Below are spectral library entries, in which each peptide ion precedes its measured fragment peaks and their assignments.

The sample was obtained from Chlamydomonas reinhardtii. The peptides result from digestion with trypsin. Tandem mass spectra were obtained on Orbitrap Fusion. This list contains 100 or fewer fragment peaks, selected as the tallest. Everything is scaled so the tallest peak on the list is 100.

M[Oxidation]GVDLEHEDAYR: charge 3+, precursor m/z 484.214
110.071 | 16 = immonium H; 120.081 | 11; 129.102 | 27; 136.076 | 15 = immonium Y; 147.113 | 11
152.056 | 13; 175.119 | 19 = y1; 177.102 | 24; 177.109 | 9; 183.795 | 9
184.340 | 10; 201.123 | 10; 209.343 | 10; 234.145 | 12; 244.165 | 13
272.737 | 9; 287.949 | 9; 293.124 | 10; 301.149 | 10; 317.020 | 9
322.110 | 9; 348.263 | 9; 353.419 | 9; 354.665 | 11; 359.178 | 13
367.676 | 12; 381.604 | 10; 390.300 | 9; 395.678 | 52 = y6 2+; 398.913 | 11
409.219 | 24 = y3; 425.856 | 9; 444.243 | 9; 447.206 | 9; 449.234 | 15
451.193 | 16 = y7-H2O 2+; 455.961 | 9; 460.197 | 11 = y7 2+; 462.880 | 100 = p-CH4SO 3+; 478.538 | 11 = p-NH3 3+
478.872 | 15 = p-NH3 3+ iso1; 480.783 | 9; 488.344 | 11; 489.711 | 14; 509.685 | 9
524.245 | 32 = y4; 526.745 | 11; 544.503 | 9; 545.260 | 12; 547.012 | 10
548.303 | 14; 572.075 | 10; 574.253 | 41 = y9 2+; 576.768 | 9; 588.644 | 9
623.790 | 14 = y10 2+; 634.782 | 10; 644.860 | 9; 652.298 | 20 = y11 2+; 653.287 | 41 = y5
657.290 | 21; 662.283 | 10; 663.681 | 9; 664.800 | 9; 684.658 | 11
701.004 | 9; 711.228 | 10; 717.350 | 30; 738.403 | 15; 761.024 | 10
762.400 | 15; 790.346 | 17 = y6; 807.572 | 9; 825.917 | 10; 852.905 | 11
897.545 | 10; 908.235 | 11; 928.364 | 10; 958.686 | 9; 964.958 | 10
975.774 | 10; 979.984 | 10; 1010.245 | 9; 1046.368 | 12; 1078.147 | 10
1106.905 | 10; 1107.711 | 9; 1211.580 | 9; 1217.549 | 10; 1325.317 | 12
1355.316 | 10; 1376.375 | 10; 1381.153 | 12; 1385.053 | 9; 1388.197 | 10
1421.471 | 10; 1437.894 | 11; 1446.970 | 11; 1455.450 | 9; 1458.086 | 9
Assignment confidence: confident

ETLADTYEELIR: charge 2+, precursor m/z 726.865
130.925 | 13; 136.464 | 9; 146.931 | 11; 150.783 | 28; 150.786 | 26
150.793 | 18; 152.057 | 16; 168.351 | 16; 170.040 | 16; 173.472 | 16
173.489 | 22; 173.494 | 21; 177.881 | 16; 183.183 | 15; 185.092 | 23
187.031 | 15; 195.076 | 21; 213.087 | 36 = b2-H2O; 231.097 | 33 = b2; 235.027 | 16
238.729 | 15; 241.373 | 16; 256.684 | 15; 259.434 | 17; 273.457 | 17
289.841 | 14; 298.957 | 14; 298.968 | 16; 308.160 | 18; 308.547 | 16
326.170 | 42 = b3-H2O; 334.377 | 15; 337.284 | 14; 343.687 | 16; 344.181 | 22 = b3
383.843 | 14; 388.291 | 16; 401.287 | 17 = y3; 413.335 | 15; 444.078 | 18
449.237 | 14; 470.355 | 16; 479.041 | 17; 496.596 | 16; 496.852 | 16
499.154 | 18; 513.936 | 16; 537.273 | 16; 538.521 | 17; 557.219 | 18
564.340 | 17; 570.677 | 17; 597.456 | 19; 615.067 | 20; 617.447 | 16
658.710 | 15; 663.553 | 19; 680.449 | 16; 684.555 | 18; 715.860 | 17
734.592 | 16; 778.267 | 17; 797.599 | 18; 819.510 | 15; 822.384 | 16
822.435 | 28 = y6; 881.770 | 16; 923.484 | 44 = y7; 946.996 | 16; 986.026 | 17
1034.604 | 16; 1038.509 | 100 = y8; 1065.201 | 20; 1075.596 | 18; 1078.008 | 16
1109.547 | 70 = y9; 1118.110 | 16; 1169.315 | 18; 1169.754 | 18; 1180.309 | 17
1199.842 | 17; 1222.635 | 20 = y10; 1228.660 | 19; 1279.655 | 16; 1312.248 | 15
1339.137 | 20; 1389.893 | 17; 1390.685 | 17; 1423.334 | 18; 1428.850 | 16
1429.462 | 17; 1448.129 | 18; 1449.448 | 17
Assignment confidence: confident